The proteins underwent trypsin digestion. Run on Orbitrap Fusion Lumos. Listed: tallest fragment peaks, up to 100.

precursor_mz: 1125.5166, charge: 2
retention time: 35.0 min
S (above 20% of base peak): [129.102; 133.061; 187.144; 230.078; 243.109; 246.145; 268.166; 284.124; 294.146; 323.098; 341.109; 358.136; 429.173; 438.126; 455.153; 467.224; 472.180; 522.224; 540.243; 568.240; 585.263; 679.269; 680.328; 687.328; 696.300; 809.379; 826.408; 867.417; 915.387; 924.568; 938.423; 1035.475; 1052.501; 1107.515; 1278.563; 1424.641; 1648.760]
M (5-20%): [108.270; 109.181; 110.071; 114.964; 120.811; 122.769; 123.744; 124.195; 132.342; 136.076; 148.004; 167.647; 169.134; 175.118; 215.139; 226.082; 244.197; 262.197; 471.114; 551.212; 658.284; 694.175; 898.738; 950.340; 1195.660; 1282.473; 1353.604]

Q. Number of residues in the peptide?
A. Residues: 19.

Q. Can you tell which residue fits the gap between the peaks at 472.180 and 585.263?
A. The match is leucine or isoleucine (L/I): gap 113.083, residue mass 113.084.

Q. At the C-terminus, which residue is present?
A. Asparagine, i.e. N.

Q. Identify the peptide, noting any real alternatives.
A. DNQNIQIEQDGQKNDYTLN, 99%

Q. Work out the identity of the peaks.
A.
mz,ion
133.061,y1
136.076,imm Y
187.144,internal TL-CO
215.139,internal TL
230.078,b2
243.109,internal NQ
246.145,y2
341.109,b3-NH3
358.136,b3
429.173,internal QDGQ
455.153,b4-NH3
472.180,b4
568.240,b5-NH3
585.263,b5
696.300,b6-NH3
809.379,b7-NH3
826.408,b7
867.417,y7
938.423,b8-NH3
1035.475,y9-NH3
1052.501,y9
1278.563,y11-NH3
1424.641,y12
1648.760,y14-NH3

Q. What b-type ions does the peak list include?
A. b2, b3, b4, b5 and b7.